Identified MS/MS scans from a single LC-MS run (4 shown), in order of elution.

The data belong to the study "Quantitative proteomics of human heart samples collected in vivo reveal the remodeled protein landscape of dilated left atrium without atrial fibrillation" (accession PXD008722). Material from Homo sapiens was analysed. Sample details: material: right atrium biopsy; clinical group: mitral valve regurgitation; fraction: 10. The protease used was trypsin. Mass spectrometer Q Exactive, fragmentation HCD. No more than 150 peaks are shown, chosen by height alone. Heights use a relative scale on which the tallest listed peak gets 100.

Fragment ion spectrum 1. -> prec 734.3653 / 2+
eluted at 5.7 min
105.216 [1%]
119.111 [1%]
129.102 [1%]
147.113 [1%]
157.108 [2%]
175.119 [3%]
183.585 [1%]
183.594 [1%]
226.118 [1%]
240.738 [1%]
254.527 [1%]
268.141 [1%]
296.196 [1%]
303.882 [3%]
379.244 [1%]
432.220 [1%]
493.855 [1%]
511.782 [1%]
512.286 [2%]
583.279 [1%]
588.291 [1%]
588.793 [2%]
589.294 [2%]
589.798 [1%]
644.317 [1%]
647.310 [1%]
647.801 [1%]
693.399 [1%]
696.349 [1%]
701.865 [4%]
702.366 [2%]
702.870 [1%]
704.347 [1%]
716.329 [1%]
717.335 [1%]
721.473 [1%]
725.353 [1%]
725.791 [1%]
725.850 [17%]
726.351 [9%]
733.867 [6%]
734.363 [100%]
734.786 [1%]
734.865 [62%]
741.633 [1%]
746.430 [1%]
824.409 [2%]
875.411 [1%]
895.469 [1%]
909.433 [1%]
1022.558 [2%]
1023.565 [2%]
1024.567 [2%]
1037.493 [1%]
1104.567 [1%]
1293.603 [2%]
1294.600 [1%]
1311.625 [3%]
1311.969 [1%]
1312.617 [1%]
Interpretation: RQVMEQHQQQR
Confidence: high
Mods: none; Chemical formula: C58H98N24O19S; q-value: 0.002; Organism: Homo sapiens
Fragment annotation: [(175.119, "y1"), (696.349, "y5"), (824.409, "y6"), (1311.625, "y10"), (644.317, "b5"), (909.433, "b7"), (1037.493, "b8"), (583.279, "b9²⁺"), (1293.603, "b10"), (647.310, "b10²⁺"), (157.108, "y1-H2O"), (647.801, "y10-NH3²⁺"), (268.141, "b2-NH3"), (725.353, "parent-H2O²⁺"), (725.850, "parent-NH3²⁺"), (734.363, "parent²⁺"), (726.351, "parent-NH3²⁺ isotope"), (734.865, "parent²⁺ isotope"), (1294.600, "b10 isotope"), (1312.617, "y10 isotope")]

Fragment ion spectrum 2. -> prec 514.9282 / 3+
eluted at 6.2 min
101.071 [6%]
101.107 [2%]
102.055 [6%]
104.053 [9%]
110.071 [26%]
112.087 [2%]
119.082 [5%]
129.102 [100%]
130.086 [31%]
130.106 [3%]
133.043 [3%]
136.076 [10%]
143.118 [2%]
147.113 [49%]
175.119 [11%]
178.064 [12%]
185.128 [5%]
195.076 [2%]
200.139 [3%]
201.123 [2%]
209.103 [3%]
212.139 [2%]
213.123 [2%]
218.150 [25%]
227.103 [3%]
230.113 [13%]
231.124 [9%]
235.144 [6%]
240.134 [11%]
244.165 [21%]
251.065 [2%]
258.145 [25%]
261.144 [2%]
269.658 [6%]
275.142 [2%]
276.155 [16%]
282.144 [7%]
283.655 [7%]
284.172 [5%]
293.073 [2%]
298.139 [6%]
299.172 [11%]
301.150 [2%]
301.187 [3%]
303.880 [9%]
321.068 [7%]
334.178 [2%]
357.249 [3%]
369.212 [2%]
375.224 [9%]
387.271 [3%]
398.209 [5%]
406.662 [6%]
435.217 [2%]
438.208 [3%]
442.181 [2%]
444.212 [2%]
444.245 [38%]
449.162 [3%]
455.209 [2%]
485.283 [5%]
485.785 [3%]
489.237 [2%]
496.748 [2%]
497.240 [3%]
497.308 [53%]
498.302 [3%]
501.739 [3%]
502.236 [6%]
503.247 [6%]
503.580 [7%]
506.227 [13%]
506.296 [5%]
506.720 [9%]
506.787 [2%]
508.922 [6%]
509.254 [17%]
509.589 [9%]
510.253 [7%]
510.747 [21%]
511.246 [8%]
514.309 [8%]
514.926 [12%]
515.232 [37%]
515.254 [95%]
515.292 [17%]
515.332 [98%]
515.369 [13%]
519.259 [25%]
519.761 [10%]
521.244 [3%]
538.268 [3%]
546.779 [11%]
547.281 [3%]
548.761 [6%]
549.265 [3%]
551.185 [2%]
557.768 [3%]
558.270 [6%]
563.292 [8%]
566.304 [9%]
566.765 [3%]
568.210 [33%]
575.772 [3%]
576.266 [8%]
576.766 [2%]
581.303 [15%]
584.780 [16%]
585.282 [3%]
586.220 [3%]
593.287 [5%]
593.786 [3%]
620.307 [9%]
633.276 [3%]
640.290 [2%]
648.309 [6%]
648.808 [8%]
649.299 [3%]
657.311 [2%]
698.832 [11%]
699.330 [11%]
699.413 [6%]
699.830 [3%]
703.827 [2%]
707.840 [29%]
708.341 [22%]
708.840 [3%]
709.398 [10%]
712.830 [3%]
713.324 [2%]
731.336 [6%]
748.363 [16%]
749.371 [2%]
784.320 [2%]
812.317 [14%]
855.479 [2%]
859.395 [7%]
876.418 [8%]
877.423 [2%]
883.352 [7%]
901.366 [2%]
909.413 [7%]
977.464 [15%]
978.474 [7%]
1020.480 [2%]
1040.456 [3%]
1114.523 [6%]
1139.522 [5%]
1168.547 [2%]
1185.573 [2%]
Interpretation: KTQAHTQQNMVEK
Confidence: high
Mods: none; Chemical formula: C63H107N21O22S; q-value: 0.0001; Organism: Homo sapiens
Fragment annotation: [(147.113, "y1"), (276.155, "y2"), (375.224, "y3"), (620.307, "y5"), (748.363, "y6"), (876.418, "y7"), (977.464, "y8"), (489.237, "y8²⁺"), (1114.523, "y9"), (557.768, "y9²⁺"), (1185.573, "y10"), (593.287, "y10²⁺"), (657.311, "y11²⁺"), (707.840, "y12²⁺"), (566.304, "b5"), (283.655, "b5²⁺"), (334.178, "b6²⁺"), (398.209, "b7²⁺"), (519.259, "b9²⁺"), (1168.547, "b10"), (584.780, "b10²⁺"), (698.832, "b12²⁺"), (129.102, "y1-H2O"), (130.086, "y1-NH3"), (258.145, "y2-H2O"), (731.336, "y6-NH3"), (859.395, "y7-NH3"), (548.761, "y9-H2O²⁺"), (648.309, "y11-H2O²⁺"), (648.808, "y11-NH3²⁺"), (212.139, "b2-H2O"), (213.123, "b2-NH3"), (275.142, "b5-NH3²⁺"), (1020.480, "b9-NH3"), (510.747, "b9-NH3²⁺"), (575.772, "b10-H2O²⁺"), (576.266, "b10-NH3²⁺"), (101.107, "a1"), (508.922, "parent-H2O³⁺"), (509.254, "parent-NH3³⁺"), (514.926, "parent³⁺"), (209.103, "internal-AH"), (230.113, "internal-TQ"), (301.150, "internal-TQA"), (438.208, "internal-TQAH"), (101.071, "Imm-Q"), (102.055, "Imm-E"), (104.053, "Imm-M"), (110.071, "Imm-H"), (130.106, "y1-H2O isotope"), (509.589, "parent-NH3³⁺ isotope"), (511.246, "b9-NH3²⁺ isotope"), (519.761, "b9²⁺ isotope"), (549.265, "y9-H2O²⁺ isotope"), (576.766, "b10-NH3²⁺ isotope"), (585.282, "b10²⁺ isotope"), (593.786, "y10²⁺ isotope"), (699.330, "b12²⁺ isotope"), (699.830, "b12²⁺ 2nd isotope"), (708.341, "y12²⁺ isotope"), (708.840, "y12²⁺ 2nd isotope"), (749.371, "y6 isotope"), (877.423, "y7 isotope"), (978.474, "y8 isotope")]

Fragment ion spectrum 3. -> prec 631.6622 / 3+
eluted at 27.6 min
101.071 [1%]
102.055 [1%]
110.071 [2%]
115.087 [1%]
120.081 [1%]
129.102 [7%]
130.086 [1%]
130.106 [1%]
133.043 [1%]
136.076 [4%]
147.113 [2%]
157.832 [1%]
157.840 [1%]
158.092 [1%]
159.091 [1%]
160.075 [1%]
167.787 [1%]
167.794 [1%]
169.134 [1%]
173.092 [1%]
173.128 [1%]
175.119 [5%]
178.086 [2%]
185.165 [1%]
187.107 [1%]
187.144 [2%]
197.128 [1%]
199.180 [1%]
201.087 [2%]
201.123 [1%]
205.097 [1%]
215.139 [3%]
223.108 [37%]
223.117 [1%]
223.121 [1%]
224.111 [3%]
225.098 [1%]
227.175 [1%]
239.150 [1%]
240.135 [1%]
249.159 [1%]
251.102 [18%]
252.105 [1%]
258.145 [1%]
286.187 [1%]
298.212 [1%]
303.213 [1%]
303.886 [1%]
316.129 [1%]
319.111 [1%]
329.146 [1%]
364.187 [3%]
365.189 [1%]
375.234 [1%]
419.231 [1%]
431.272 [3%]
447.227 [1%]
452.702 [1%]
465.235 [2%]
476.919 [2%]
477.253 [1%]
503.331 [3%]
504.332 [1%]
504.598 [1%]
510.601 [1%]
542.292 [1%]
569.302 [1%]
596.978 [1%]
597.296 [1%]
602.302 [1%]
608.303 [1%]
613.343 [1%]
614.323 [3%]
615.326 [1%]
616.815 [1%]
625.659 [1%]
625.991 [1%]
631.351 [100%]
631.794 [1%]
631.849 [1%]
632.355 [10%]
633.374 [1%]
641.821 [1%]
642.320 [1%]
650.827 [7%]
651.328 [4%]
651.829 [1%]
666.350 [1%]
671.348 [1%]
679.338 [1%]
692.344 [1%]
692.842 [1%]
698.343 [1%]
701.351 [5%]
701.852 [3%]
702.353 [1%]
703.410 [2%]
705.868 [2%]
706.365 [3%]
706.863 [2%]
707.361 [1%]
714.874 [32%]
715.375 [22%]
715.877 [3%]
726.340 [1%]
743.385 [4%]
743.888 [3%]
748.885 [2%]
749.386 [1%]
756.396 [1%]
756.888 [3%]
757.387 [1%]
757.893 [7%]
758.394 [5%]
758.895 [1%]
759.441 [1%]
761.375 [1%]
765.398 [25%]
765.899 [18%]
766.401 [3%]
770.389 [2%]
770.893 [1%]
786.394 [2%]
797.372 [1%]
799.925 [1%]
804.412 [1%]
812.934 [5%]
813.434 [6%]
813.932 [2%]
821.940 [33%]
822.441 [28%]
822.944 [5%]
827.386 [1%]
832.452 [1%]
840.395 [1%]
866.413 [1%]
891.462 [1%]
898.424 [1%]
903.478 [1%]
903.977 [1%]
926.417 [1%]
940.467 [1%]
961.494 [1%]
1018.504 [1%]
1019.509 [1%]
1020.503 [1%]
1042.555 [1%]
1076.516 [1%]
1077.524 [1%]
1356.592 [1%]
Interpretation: SYLTPVRDEEAESLRK
Confidence: high
Mods: none; Chemical formula: C81H133N23O29; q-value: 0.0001; Organism: Homo sapiens
Fragment annotation: [(147.113, "y1"), (303.213, "y2"), (503.331, "y4"), (703.410, "y6"), (832.452, "y7"), (961.494, "y8"), (1076.516, "y9"), (616.815, "y10²⁺"), (666.350, "y11²⁺"), (714.874, "y12²⁺"), (765.398, "y13²⁺"), (510.601, "y13³⁺"), (821.940, "y14²⁺"), (903.478, "y15²⁺"), (251.102, "b2"), (364.187, "b3"), (465.235, "b4"), (129.102, "y1-H2O"), (130.086, "y1-NH3"), (286.187, "y2-NH3"), (608.303, "y10-NH3²⁺"), (705.868, "y12-H2O²⁺"), (706.365, "y12-NH3²⁺"), (756.396, "y13-H2O²⁺"), (756.888, "y13-NH3²⁺"), (812.934, "y14-H2O²⁺"), (813.434, "y14-NH3²⁺"), (447.227, "b4-H2O"), (223.108, "a2"), (625.659, "parent-H2O³⁺"), (169.134, "internal-PV-CO"), (173.092, "internal-EA-CO"), (173.128, "internal-SL-CO"), (187.144, "internal-LT-CO"), (197.128, "internal-PV"), (201.087, "internal-EA"), (201.123, "internal-SL"), (215.139, "internal-LT"), (597.296, "internal-PVRDE"), (726.340, "internal-PVRDEE"), (102.055, "Imm-E"), (136.076, "Imm-Y"), (130.106, "y1-H2O isotope"), (224.111, "a2 isotope"), (252.105, "b2 isotope"), (365.189, "b3 isotope"), (504.332, "y4 isotope"), (625.991, "parent-H2O³⁺ isotope"), (706.863, "y12-NH3²⁺ isotope"), (707.361, "y12-NH3²⁺ 2nd isotope"), (715.375, "y12²⁺ isotope"), (715.877, "y12²⁺ 2nd isotope"), (757.387, "y13-NH3²⁺ isotope"), (765.899, "y13²⁺ isotope"), (766.401, "y13²⁺ 2nd isotope"), (813.932, "y14-NH3²⁺ isotope"), (822.441, "y14²⁺ isotope"), (822.944, "y14²⁺ 2nd isotope"), (903.977, "y15²⁺ isotope"), (1077.524, "y9 isotope")]

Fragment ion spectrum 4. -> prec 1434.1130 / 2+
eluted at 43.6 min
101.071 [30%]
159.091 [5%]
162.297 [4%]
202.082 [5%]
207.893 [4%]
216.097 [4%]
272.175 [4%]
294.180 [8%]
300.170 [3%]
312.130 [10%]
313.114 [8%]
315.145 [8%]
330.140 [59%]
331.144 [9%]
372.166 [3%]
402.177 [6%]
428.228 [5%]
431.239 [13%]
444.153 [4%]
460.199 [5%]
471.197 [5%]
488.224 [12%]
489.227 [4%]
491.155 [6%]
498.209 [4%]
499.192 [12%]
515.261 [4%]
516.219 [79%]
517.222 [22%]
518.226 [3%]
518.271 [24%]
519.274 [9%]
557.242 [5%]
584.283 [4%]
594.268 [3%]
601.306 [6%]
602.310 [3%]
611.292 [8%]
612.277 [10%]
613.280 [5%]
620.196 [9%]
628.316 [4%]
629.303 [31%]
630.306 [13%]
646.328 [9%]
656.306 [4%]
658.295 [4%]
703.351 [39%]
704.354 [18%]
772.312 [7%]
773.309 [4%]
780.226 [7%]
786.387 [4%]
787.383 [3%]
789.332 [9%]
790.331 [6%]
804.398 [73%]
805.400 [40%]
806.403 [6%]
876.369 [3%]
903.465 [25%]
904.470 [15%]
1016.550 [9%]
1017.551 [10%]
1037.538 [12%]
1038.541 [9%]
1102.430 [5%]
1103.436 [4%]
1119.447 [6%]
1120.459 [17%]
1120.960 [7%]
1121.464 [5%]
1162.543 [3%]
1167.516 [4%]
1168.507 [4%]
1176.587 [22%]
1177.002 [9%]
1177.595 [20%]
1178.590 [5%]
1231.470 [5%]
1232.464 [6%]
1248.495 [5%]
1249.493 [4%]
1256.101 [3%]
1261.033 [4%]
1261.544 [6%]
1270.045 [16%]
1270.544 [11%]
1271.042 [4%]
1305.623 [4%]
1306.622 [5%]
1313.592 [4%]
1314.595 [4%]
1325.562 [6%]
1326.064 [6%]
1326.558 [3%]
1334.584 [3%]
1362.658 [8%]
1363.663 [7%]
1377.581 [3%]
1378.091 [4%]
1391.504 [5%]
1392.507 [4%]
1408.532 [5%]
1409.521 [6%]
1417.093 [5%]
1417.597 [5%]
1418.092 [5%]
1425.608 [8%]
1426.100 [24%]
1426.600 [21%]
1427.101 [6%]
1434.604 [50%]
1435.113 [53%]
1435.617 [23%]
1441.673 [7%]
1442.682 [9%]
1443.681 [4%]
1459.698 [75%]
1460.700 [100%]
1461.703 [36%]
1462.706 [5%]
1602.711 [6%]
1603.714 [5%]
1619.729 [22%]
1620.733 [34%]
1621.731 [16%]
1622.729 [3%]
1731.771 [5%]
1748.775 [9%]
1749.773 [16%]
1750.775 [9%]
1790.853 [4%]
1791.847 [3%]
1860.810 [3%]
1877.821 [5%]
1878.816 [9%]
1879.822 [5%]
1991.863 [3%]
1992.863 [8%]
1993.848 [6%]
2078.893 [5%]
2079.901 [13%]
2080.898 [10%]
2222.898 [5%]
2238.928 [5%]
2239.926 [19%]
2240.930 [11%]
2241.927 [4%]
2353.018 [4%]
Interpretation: NSQWIC[+57.0215]SNEEC[+57.0215]PGEC[+57.0215]LVTGQSHFK
Confidence: high
Mods: carbamidomethylation on C6, carbamidomethylation on C11 and carbamidomethylation on C15; Chemical formula: C119H179N35O42S3; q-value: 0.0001; Organism: Homo sapiens
Fragment annotation: [(294.180, "y2"), (431.239, "y3"), (518.271, "y4"), (646.328, "y5"), (703.351, "y6"), (804.398, "y7"), (903.465, "y8"), (1016.550, "y9"), (1176.587, "y10"), (1305.623, "y11"), (1362.658, "y12"), (1459.698, "y13"), (1619.729, "y14"), (1748.775, "y15"), (1877.821, "y16"), (1991.863, "y17"), (2078.893, "y18"), (2238.928, "y19"), (202.082, "b2"), (330.140, "b3"), (516.219, "b4"), (629.303, "b5"), (789.332, "b6"), (876.369, "b7"), (1119.447, "b9"), (1248.495, "b10"), (1408.532, "b11"), (628.316, "y5-H2O"), (786.387, "y7-H2O"), (1441.673, "y13-H2O"), (1442.682, "y13-NH3"), (1602.711, "y14-NH3"), (1261.033, "y21-NH3²⁺"), (312.130, "b3-H2O"), (313.114, "b3-NH3"), (498.209, "b4-H2O"), (499.192, "b4-NH3"), (611.292, "b5-H2O"), (612.277, "b5-NH3"), (772.312, "b6-NH3"), (1102.430, "b9-NH3"), (1231.470, "b10-NH3"), (1391.504, "b11-NH3"), (488.224, "a4"), (601.306, "a5"), (1425.608, "parent-NH3²⁺"), (216.097, "internal-SQ"), (272.175, "internal-WI-CO"), (300.170, "internal-WI"), (315.145, "internal-QW"), (372.166, "internal-SHF"), (402.177, "internal-SQW"), (428.228, "internal-QWI"), (444.153, "internal-EC[+57.0215]PG"), (460.199, "internal-WIC[+57.0215]"), (491.155, "internal-C[+57.0215]SNE"), (515.261, "internal-SQWI"), (557.242, "internal-PGEC[+57.0215]L"), (656.306, "internal-PGEC[+57.0215]LV"), (101.071, "Imm-Q"), (159.091, "Imm-W"), (331.144, "b3 isotope"), (489.227, "a4 isotope"), (517.222, "b4 isotope"), (518.226, "b4 2nd isotope"), (519.274, "y4 isotope"), (602.310, "a5 isotope"), (613.280, "b5-NH3 isotope"), (630.306, "b5 isotope"), (704.354, "y6 isotope"), (773.309, "b6-NH3 isotope"), (787.383, "y7-H2O isotope"), (790.331, "b6 isotope"), (805.400, "y7 isotope"), (806.403, "y7 2nd isotope"), (904.470, "y8 isotope"), (1017.551, "y9 isotope"), (1103.436, "b9-NH3 isotope"), (1177.595, "y10 isotope"), (1178.590, "y10 2nd isotope"), (1232.464, "b10-NH3 isotope"), (1249.493, "b10 isotope"), (1261.544, "y21-NH3²⁺ isotope"), (1306.622, "y11 isotope"), (1363.663, "y12 isotope"), (1392.507, "b11-NH3 isotope"), (1426.100, "parent-NH3²⁺ isotope"), (1426.600, "parent-NH3²⁺ 2nd isotope"), (1427.101, "parent-NH3²⁺ 3rd isotope"), (1443.681, "y13-NH3 isotope"), (1460.700, "y13 isotope"), (1461.703, "y13 2nd isotope"), (1462.706, "y13 3rd isotope"), (1603.714, "y14-NH3 isotope"), (1620.733, "y14 isotope"), (1621.731, "y14 2nd isotope"), (1622.729, "y14 3rd isotope"), (1749.773, "y15 isotope"), (1750.775, "y15 2nd isotope"), (1878.816, "y16 isotope"), (1879.822, "y16 2nd isotope")]